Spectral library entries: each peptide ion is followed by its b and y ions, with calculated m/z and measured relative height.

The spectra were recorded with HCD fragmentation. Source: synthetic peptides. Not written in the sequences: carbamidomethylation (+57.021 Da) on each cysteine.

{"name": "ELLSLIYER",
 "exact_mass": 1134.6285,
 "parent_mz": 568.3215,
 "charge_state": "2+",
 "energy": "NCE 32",
 "m_z": [175.119, 243.134, 304.162, 356.218, 443.250, 467.225, 580.309, 693.393, 780.425, 893.509, 1006.593],
 "int": [140, 380, 60, 40, 30, 420, 609, 370, 999, 599, 10],
 "annotation": ["y1", "b2", "y2", "b3", "b4", "y3", "y4", "y5", "y6", "y7", "y8"]}

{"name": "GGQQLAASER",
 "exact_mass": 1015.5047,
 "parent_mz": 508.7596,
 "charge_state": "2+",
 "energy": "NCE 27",
 "m_z": [115.050, 175.119, 243.109, 304.162, 371.167, 391.194, 462.231, 484.251, 533.268, 555.289, 626.326, 646.352, 774.410],
 "int": [70, 70, 200, 100, 150, 210, 450, 140, 999, 70, 20, 569, 300],
 "annotation": ["b2", "y1", "b3", "y2", "b4", "y3", "y4", "b5", "y5", "b6", "b7", "y6", "y7"]}

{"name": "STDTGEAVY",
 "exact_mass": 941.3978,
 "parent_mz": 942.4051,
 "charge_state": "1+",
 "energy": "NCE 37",
 "m_z": [182.081, 189.087, 281.150, 304.114, 405.162, 462.183, 591.226, 662.263],
 "int": [679, 999, 155, 484, 577, 319, 309, 165],
 "annotation": ["y1", "b2", "y2", "b3", "b4", "b5", "b6", "b7"]}

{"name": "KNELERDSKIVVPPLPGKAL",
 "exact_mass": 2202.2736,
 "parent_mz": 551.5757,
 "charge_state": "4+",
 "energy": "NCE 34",
 "m_z": [132.102, 203.139, 243.158, 331.234, 348.226, 372.188, 388.255, 396.753, 438.245, 443.225, 471.268, 485.308, 503.619, 535.970, 550.788, 573.677, 607.330, 614.314, 656.865, 691.400, 692.400, 695.445, 706.399, 754.925, 792.498, 803.452, 860.012, 885.442, 972.474, 1100.569],
 "int": [110, 70, 160, 50, 70, 10, 70, 919, 50, 20, 100, 999, 300, 290, 140, 70, 170, 10, 290, 50, 70, 190, 260, 50, 260, 10, 20, 20, 30, 20],
 "annotation": ["y1", "y2", "y5^2", "y3", "y7^2", "b3", "y4", "y8^2", "b11^3", "b7^2", "b12^3", "y5", "b13^3", "b14^3", "b9^2", "y16^3", "b10^2", "b5", "b11^2", "b19^3", "y19^3", "y7", "b12^2", "b13^2", "y8", "b14^2", "y16^2", "b7", "b8", "b9"]}

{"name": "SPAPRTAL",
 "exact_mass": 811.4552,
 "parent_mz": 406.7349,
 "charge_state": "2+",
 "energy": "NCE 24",
 "m_z": [132.102, 185.092, 256.129, 279.174, 314.692, 341.188, 363.219, 460.288, 557.341, 610.331, 628.378, 681.368, 725.430],
 "int": [60, 410, 310, 50, 140, 80, 999, 20, 799, 10, 519, 60, 40],
 "annotation": ["y1", "b2", "b3", "y5^2", "y6^2", "b7^2", "y7^2", "y4", "y5", "b6", "y6", "b7", "y7"]}

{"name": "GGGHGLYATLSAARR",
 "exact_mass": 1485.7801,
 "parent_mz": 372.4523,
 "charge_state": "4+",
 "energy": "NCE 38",
 "m_z": [115.050, 155.069, 166.114, 175.119, 201.632, 237.151, 280.667, 309.131, 331.220, 337.209, 366.152, 387.733, 423.251, 439.246, 473.294, 477.260, 479.236, 504.783, 560.326, 561.325, 589.836, 642.299, 673.410, 713.337],
 "int": [40, 10, 10, 999, 10, 80, 440, 210, 20, 539, 340, 569, 360, 30, 90, 20, 250, 50, 290, 80, 50, 70, 50, 10],
 "annotation": ["b2", "b4^2", "y2^2", "y1", "y3^2", "y4^2", "y5^2", "b4", "y2", "y6^2", "b5", "y7^2", "y8^2", "y12^3", "y4", "y14^3", "b6", "y9^2", "y5", "y10^2", "y11^2", "b7", "y6", "b8"]}

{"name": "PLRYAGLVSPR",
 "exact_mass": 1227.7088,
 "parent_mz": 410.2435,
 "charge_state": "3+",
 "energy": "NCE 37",
 "m_z": [136.589, 175.119, 184.126, 211.144, 265.658, 272.172, 301.176, 329.687, 359.204, 367.245, 458.272, 509.793, 530.309, 566.335, 571.356, 601.346, 628.378, 658.367, 699.415, 771.451, 862.478],
 "int": [20, 589, 60, 50, 20, 430, 40, 30, 889, 250, 869, 110, 70, 440, 110, 70, 200, 999, 90, 260, 130],
 "annotation": ["y2^2", "y1", "b3^2", "b2", "b4^2", "y2", "b5^2", "b6^2", "y3", "b3", "y4", "y9^2", "b4", "y10^2", "y5", "b5", "y6", "b6", "y7", "b7", "y8"]}

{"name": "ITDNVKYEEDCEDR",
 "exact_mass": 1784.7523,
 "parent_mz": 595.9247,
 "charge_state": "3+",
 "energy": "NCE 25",
 "m_z": [175.119, 215.139, 290.146, 347.627, 419.188, 482.243, 543.277, 579.219, 622.248, 671.783, 694.246, 728.804, 786.318, 823.289, 836.841, 952.331, 963.478, 1115.395, 1243.490],
 "int": [30, 160, 30, 20, 20, 10, 20, 60, 100, 60, 70, 120, 869, 60, 999, 40, 10, 90, 20],
 "annotation": ["y1", "b2", "y2", "y5^2", "y3", "b8^2", "b5", "y4", "y9^2", "y10^2", "y5", "y11^2", "y12^2", "y6", "y13^2", "y7", "b8", "y8", "y9"]}

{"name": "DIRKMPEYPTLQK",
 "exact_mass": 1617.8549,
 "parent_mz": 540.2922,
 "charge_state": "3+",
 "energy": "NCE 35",
 "m_z": [147.113, 229.118, 257.161, 275.171, 293.682, 322.681, 371.207, 375.213, 385.219, 388.255, 435.729, 488.261, 489.303, 513.314, 517.260, 565.787, 586.356, 616.311, 644.355, 672.853, 736.882, 749.419, 870.450, 878.462, 975.515, 1033.514],
 "int": [350, 110, 130, 150, 320, 90, 70, 20, 70, 160, 240, 150, 160, 150, 300, 70, 999, 180, 270, 140, 30, 260, 200, 70, 90, 150],
 "annotation": ["y1", "b2", "b4^2", "y2", "y5^2", "b5^2", "b6^2", "y6^2", "b3", "y3", "b7^2", "y8^2", "y4", "b4", "b8^2", "b9^2", "y5", "b10^2", "b5", "b11^2", "b12^2", "y6", "b7", "y7", "y8", "b8"]}

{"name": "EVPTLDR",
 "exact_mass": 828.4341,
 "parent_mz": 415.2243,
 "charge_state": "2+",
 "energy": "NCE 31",
 "m_z": [175.119, 229.118, 290.146, 301.169, 403.230, 427.219, 504.278, 601.330],
 "int": [240, 80, 60, 899, 290, 40, 709, 999],
 "annotation": ["y1", "b2", "y2", "y5^2", "y3", "b4", "y4", "y5"]}

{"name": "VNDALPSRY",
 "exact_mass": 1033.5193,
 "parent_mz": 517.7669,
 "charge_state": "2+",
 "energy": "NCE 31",
 "m_z": [182.081, 214.119, 329.146, 400.183, 425.214, 513.267, 522.267, 635.351, 706.388, 821.415, 935.458],
 "int": [100, 130, 180, 110, 20, 20, 999, 240, 210, 360, 120],
 "annotation": ["y1", "b2", "b3", "b4", "y3", "b5", "y4", "y5", "y6", "y7", "y8"]}

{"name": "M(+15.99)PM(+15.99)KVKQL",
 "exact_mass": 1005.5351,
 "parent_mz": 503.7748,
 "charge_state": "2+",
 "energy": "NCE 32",
 "m_z": [132.102, 245.095, 260.160, 381.731, 388.255, 392.131, 430.257, 438.228, 487.324, 520.226, 615.419, 619.294, 747.389, 762.454, 859.507],
 "int": [311, 393, 737, 213, 557, 180, 999, 819, 311, 180, 524, 442, 311, 393, 491],
 "annotation": ["y1", "b2", "y2", "y6^2", "y3", "b3", "y7^2", "b7^2", "y4", "b4", "y5", "b5", "b6", "y6", "y7"]}

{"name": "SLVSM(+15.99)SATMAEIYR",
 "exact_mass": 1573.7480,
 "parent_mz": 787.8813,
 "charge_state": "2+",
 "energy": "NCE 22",
 "m_z": [175.119, 201.123, 300.192, 338.182, 387.224, 451.266, 534.259, 580.309, 594.773, 621.291, 638.289, 651.346, 687.823, 692.328, 782.387, 883.434, 924.417, 954.471, 995.454, 1041.503, 1124.496, 1188.539, 1237.580, 1275.571, 1374.639],
 "int": [110, 679, 290, 360, 190, 150, 110, 240, 120, 80, 609, 470, 759, 90, 390, 769, 80, 400, 80, 859, 110, 300, 120, 999, 130],
 "annotation": ["y1", "b2", "b3", "y2", "b4", "y3", "b5", "y4", "y10^2", "b6", "y11^2", "y5", "y12^2", "b7", "y6", "y7", "b9", "y8", "b10", "y9", "b11", "y10", "b12", "y11", "y12"]}